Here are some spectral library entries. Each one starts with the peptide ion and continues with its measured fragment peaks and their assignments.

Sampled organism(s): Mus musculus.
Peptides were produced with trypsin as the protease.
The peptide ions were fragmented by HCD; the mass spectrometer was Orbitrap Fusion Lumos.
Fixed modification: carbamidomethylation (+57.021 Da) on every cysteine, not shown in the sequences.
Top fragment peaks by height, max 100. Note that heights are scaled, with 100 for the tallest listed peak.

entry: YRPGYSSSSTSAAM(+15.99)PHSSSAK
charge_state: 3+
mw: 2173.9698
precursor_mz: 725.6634
mzs: [110.071,112.051,129.102,130.086,136.062,147.113,149.045,152.056,167.055,175.119,226.119,239.095,266.125,276.155,281.052,299.062,320.172,330.060,345.176,348.070,355.070,357.182,359.029,374.023,415.038,416.214,422.216,429.089,430.699,475.210,479.244,483.251,494.965,534.741,542.069,569.253,578.256,590.985,613.774,616.312,617.240,617.730,625.749,626.249,626.743,631.235,639.748,640.237,641.327,648.256,648.755,649.260,657.267,658.298,660.321,660.822,661.336,676.281,690.313,692.824,693.326,697.343,703.836,704.334,708.316,713.358,713.659,714.371,716.823,717.328,719.012,719.343,719.669,766.355,766.862,853.407,860.394,870.410,878.913,879.416,898.406,914.932,931.430,967.428,972.450,977.446,985.438,1002.471,1013.960,1022.974,1025.502,1086.482,1089.501,1092.471,1093.475,1106.510,1155.514,1244.551,1315.596,1532.717]
intensities: [12,25,77,10,69,26,11,15,12,10,18,22,15,14,13,83,12,22,10,22,22,29,48,46,21,14,10,16,11,13,10,24,33,14,28,27,27,23,23,11,14,10,11,19,15,21,14,48,15,12,21,21,17,19,15,29,32,12,10,14,22,16,17,48,15,100,15,27,10,16,31,70,23,12,29,25,25,11,13,43,19,24,39,15,37,10,15,17,12,41,11,10,19,20,26,19,14,20,11,19]
ion: ["imm. H",null,"y1-H2O","y1-NH3",null,"y1",null,null,null,null,null,null,null,null,null,null,"b2",null,null,null,null,"y7^2",null,null,null,null,null,null,"y8^2",null,"y5",null,null,"b10-H2O^2",null,null,"b11-H2O^2",null,"b12-H2O^2","y6",null,null,null,null,null,null,null,null,null,null,null,null,null,"b13^2",null,null,null,null,null,null,null,null,null,"p-CH4SO^3",null,"y7",null,null,null,"y15-H2O^2",null,null,"p-H2O^3",null,null,null,"y8","a8",null,null,"b8",null,"y9","b9-H2O",null,null,"b9","y10",null,null,"y11-CH4SO","b10","y11",null,null,null,"b11-H2O","b12","b13",null]
Confidence: firm, 99%

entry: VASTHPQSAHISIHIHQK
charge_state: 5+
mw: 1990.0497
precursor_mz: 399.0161
mzs: [110.071,112.087,113.071,115.087,116.071,120.081,129.102,130.086,131.082,136.076,143.118,147.113,155.082,155.092,156.077,157.097,158.092,159.076,166.061,167.082,168.077,169.097,171.113,173.128,175.119,181.097,183.149,185.092,185.165,187.071,187.108,195.076,195.087,201.123,211.144,213.087,213.160,223.156,226.119,228.170,235.119,239.114,239.150,240.098,240.134,244.166,249.098,251.150,253.093,253.166,257.161,258.145,266.126,266.162,267.145,268.129,269.161,270.193,271.177,275.125,275.171,284.172,284.196,286.187,288.203,299.169,308.135,331.690,338.181,379.204,382.245,395.973,403.229,412.229,416.296,422.212,428.749,452.762,453.013,474.520,474.770,499.611,512.606,518.281,520.298,521.247,525.314,527.626,531.324,533.300,551.170,558.789,565.654,588.326,617.342,662.373,698.238,748.410,862.491,971.508]
intensities: [100,6,5,11,4,12,41,13,5,21,12,23,8,4,4,18,5,5,5,5,5,5,5,9,19,5,12,14,19,4,5,6,5,6,5,6,20,5,8,6,6,7,5,4,14,5,6,7,8,18,7,12,12,6,10,7,7,7,6,5,8,8,6,24,11,5,4,4,5,7,19,5,5,17,8,5,5,33,27,31,25,5,7,20,5,8,7,19,9,5,4,4,5,11,7,5,6,9,9,5]
ion: ["imm. H",null,null,null,null,null,"y1-H2O","y1-NH3",null,null,"a2","y1",null,null,null,null,null,null,null,null,null,null,"b2",null,null,null,null,null,null,null,null,null,null,null,null,null,null,null,null,null,null,null,null,null,"b3-H2O",null,null,null,null,null,"y2-H2O","b3",null,null,null,null,null,null,null,null,"y2",null,null,null,null,null,null,"y5^2","internal HIS","y17^5",null,null,null,"y3",null,null,null,null,null,null,null,null,null,null,null,"internal PQSAH","y4",null,null,null,null,null,null,null,null,"y5",null,"y13^2","y7",null]
Confidence: firm, 99%

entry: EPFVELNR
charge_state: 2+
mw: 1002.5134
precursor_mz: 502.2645
mzs: [110.071,120.081,129.066,129.102,130.086,136.076,141.066,141.102,143.118,147.113,157.134,158.093,159.091,167.082,169.134,175.119,181.097,185.129,186.124,187.108,196.145,197.129,199.107,199.181,200.165,201.124,209.092,214.155,217.134,219.149,224.139,225.098,225.124,227.175,228.134,229.119,233.165,242.150,243.079,244.166,247.144,258.144,260.197,271.177,272.136,288.203,289.162,299.062,325.187,328.166,345.172,346.143,352.198,353.182,358.107,370.209,372.197,375.134,387.272,391.199,401.264,402.246,402.270,427.234,429.180,437.743,450.247,455.228,457.176,470.226,484.257,485.273,492.769,513.277,514.260,526.795,531.289,538.769,547.281,577.355,579.289,598.265,599.259,614.316,630.358,633.339,640.848,647.334,690.319,697.335,707.347,743.387,744.375,761.398,777.426,820.432,828.495,833.393,874.482,915.529]
intensities: [12,49,8,8,3,12,5,3,5,7,14,4,3,5,4,45,12,8,3,4,42,59,4,7,4,4,15,39,3,24,29,3,20,4,3,3,6,18,3,4,3,3,5,6,3,33,7,4,3,6,2,3,10,38,6,5,20,4,43,2,3,19,7,8,4,3,3,3,3,4,4,4,76,6,3,3,59,2,12,3,12,9,4,3,27,84,2,4,3,5,20,10,42,100,31,21,4,4,15,5]
ion: [null,"imm. F",null,null,null,null,null,null,null,null,null,"y1-NH3",null,null,null,"y1",null,null,null,null,null,null,"a2",null,null,null,"b2-H2O",null,null,null,null,null,null,null,null,null,null,null,null,null,null,null,null,null,"y2-NH3",null,"y2",null,null,null,null,null,null,null,null,null,null,null,null,null,null,"y3",null,null,null,"y7^2",null,"b4-H2O",null,null,null,null,null,"y4-H2O","y4-NH3",null,"y4",null,null,null,null,null,null,null,"y5",null,null,null,null,null,null,null,null,null,"y6",null,null,null,"y7",null]
Confidence: firm, 99%

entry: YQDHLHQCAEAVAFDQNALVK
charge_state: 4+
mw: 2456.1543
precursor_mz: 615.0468
mzs: [120.081,129.102,130.086,136.076,147.113,181.097,191.118,201.087,204.134,219.113,226.082,235.107,244.093,246.181,263.103,272.125,292.129,299.172,314.146,334.140,341.108,358.136,359.265,361.117,385.706,394.220,407.157,410.204,427.230,429.173,430.303,432.154,467.753,496.221,527.729,531.742,541.727,542.220,542.260,544.345,563.248,576.240,577.245,587.242,588.823,595.753,596.255,599.323,627.769,632.760,633.256,641.328,641.767,647.327,654.284,654.394,654.775,655.377,657.299,659.767,660.849,663.287,668.280,668.777,672.404,677.285,689.328,700.300,710.384,710.885,712.821,717.816,718.312,726.819,746.395,762.338,762.839,769.421,770.402,787.430,794.358,835.874,859.480,893.388,916.493,917.478,922.415,924.428,934.499,947.419,957.417,960.525,988.514,991.416,1005.536,1062.444,1082.445,1153.495,1282.524,1353.564]
intensities: [46,3,5,6,9,2,6,1,1,2,1,3,3,6,6,2,3,3,2,2,1,2,5,2,1,1,2,3,2,5,5,2,4,2,3,5,9,2,2,11,3,2,17,1,1,2,2,2,8,2,3,2,57,1,1,2,3,9,2,2,3,6,5,8,16,100,1,1,2,2,7,1,2,22,4,14,14,1,5,36,6,2,2,2,2,2,5,2,18,1,2,3,1,1,9,2,2,2,2,4]
ion: ["imm. F","y1-H2O","y1-NH3","imm. Y","y1",null,"internal AF-CO","internal AE",null,"internal AF",null,"internal FD-CO","internal QD","y2","internal FD","internal AEA","b2","internal NAL","internal QNA","internal AFD",null,"internal DQN","y3","internal CAE","y7-NH3^2","y7^2","b3",null,"internal QNAL","internal DQNA","y4","internal CAEA","y8^2",null,null,null,"b8^2",null,null,"y5",null,null,"b9^2",null,null,null,null,null,null,"b10-H2O^2","b10-NH3^2",null,"b10^2",null,null,null,null,"y6-NH3","b5",null,null,null,"b11-H2O^2","b11-NH3^2","y6","b11^2",null,"b18^3",null,null,null,"b12-H2O^2","b12-NH3^2","b12^2",null,"b13^2","b13^2 M+1","y7-H2O","y7-NH3","y7","b6","b14^2",null,"b15^2","y8-H2O","y8-NH3","b7",null,"y8",null,"b16^2",null,"y9-NH3",null,"y9",null,"b8",null,"b10","b11"]
Confidence: firm, 99%

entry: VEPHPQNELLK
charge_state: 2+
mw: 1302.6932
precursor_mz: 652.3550
mzs: [110.071,127.050,129.102,130.086,136.076,147.113,166.061,173.056,175.119,183.112,195.087,200.139,201.087,201.123,207.124,217.081,219.098,226.118,228.134,229.119,235.119,235.144,244.093,245.076,246.181,249.160,260.197,262.151,263.139,272.124,274.103,279.097,284.088,293.113,302.098,303.202,309.119,316.113,320.161,321.155,327.129,334.124,337.113,340.162,343.161,350.134,355.124,373.135,373.171,374.240,383.156,389.146,389.181,391.146,401.167,407.156,411.150,421.243,435.187,435.236,437.166,463.229,465.161,469.203,472.203,478.229,488.258,489.773,490.214,500.199,506.223,518.224,519.208,536.235,538.298,546.219,564.229,582.288,593.815,616.367,635.267,674.337,695.371,703.313,734.330,744.426,761.367,816.400,833.400,841.477,888.381,929.480,931.420,940.443,960.519,978.530,1027.479,1044.506,1062.501,1075.588]
intensities: [9,2,17,7,37,18,12,27,5,2,3,2,29,12,12,4,15,3,3,11,40,100,4,16,4,2,7,2,49,7,4,4,4,3,37,6,4,3,13,4,3,5,3,3,5,2,7,23,2,23,2,2,4,11,11,11,3,2,27,5,3,4,8,7,3,9,3,10,8,7,4,3,5,11,21,2,10,7,4,3,4,3,5,6,5,2,3,5,5,73,2,4,5,2,2,2,4,7,4,9]
ion: ["imm. H",null,"y1-H2O","y1-NH3",null,"y1",null,null,null,null,null,null,null,"a2",null,null,null,null,null,"b2",null,null,null,null,null,null,"y2",null,null,null,null,null,null,null,null,null,null,null,null,null,null,null,null,"internal PQN",null,null,null,null,null,null,null,null,null,null,null,null,null,"y7^2",null,"a4",null,"b4",null,"internal PQNE",null,null,null,"y8^2",null,null,null,null,null,null,"y9^2",null,null,"internal PQNEL","y10-H2O^2","y5",null,null,"internal PQNELL","internal PHPQNE",null,"y6",null,null,null,"y7",null,null,"b8",null,"y8-H2O","y8","b9-NH3","b9",null,"y9"]
Confidence: firm, 99%

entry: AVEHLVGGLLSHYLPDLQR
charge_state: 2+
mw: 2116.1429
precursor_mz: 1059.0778
mzs: [110.071,120.081,129.102,143.118,164.082,171.113,175.119,185.092,221.103,223.156,239.114,242.113,249.098,251.150,260.124,263.151,267.109,276.134,303.178,314.151,332.161,332.208,345.212,350.219,362.183,366.177,380.193,394.173,409.220,416.262,437.215,451.230,479.261,505.277,507.257,522.304,531.289,536.284,550.299,593.303,606.327,611.314,621.373,628.341,649.367,678.394,706.388,706.440,707.382,724.399,728.373,735.407,741.426,763.410,784.433,827.442,840.976,841.470,842.462,848.500,876.494,904.489,909.505,940.526,965.022,974.026,989.578,1041.549,1050.075,1050.574,1076.610,1110.641,1128.580,1185.675,1190.674,1195.659,1213.672,1239.688,1241.665,1348.737,1354.748,1376.733,1394.745,1402.749,1403.750,1411.769,1450.781,1451.772,1461.824,1468.791,1489.818,1549.853,1550.843,1567.859,1612.886,1613.889,1680.944,1701.896,1818.006,1944.045]
intensities: [19,6,7,4,2,4,13,2,4,5,3,2,5,10,2,2,17,2,5,2,2,4,2,4,2,2,12,4,22,48,65,3,6,3,5,38,3,2,81,2,2,5,8,60,44,3,10,4,4,2,3,3,23,13,5,2,6,9,2,7,18,22,21,5,3,9,13,25,6,11,6,2,35,3,2,4,7,2,29,4,9,12,2,3,4,23,2,5,3,100,17,2,4,73,2,3,23,7,2,2]
ion: ["imm. H",null,null,"a2",null,"b2","y1",null,null,"internal HL-CO","internal EH-CO",null,"internal EH-H2O","internal HL",null,null,"internal EH",null,"y2",null,null,null,null,"internal HLV","internal EHL-H2O","internal VEH","internal EHL",null,"a4","y3","b4",null,"internal VEHL",null,null,"a5","y4",null,"b5",null,null,"y5-NH3","a6","y5","b6","a7","b7",null,null,"y6-NH3",null,null,"y6","b8","y14^2",null,"y15^2","y15^2 M+1",null,"a9","b9","y7","y16^2",null,"y17-H2O^2","y17^2","b10","y8","p-H2O^2","p-NH3^2","b11",null,"y9","a12",null,"b12-H2O","b12",null,"y10","a13","y11","b13","y12-NH3",null,null,"y12","y13-H2O","y13-NH3","a14","y13","b14","y14-H2O","y14-NH3","y14",null,null,"y15","b16","y16",null]
Confidence: firm, 99%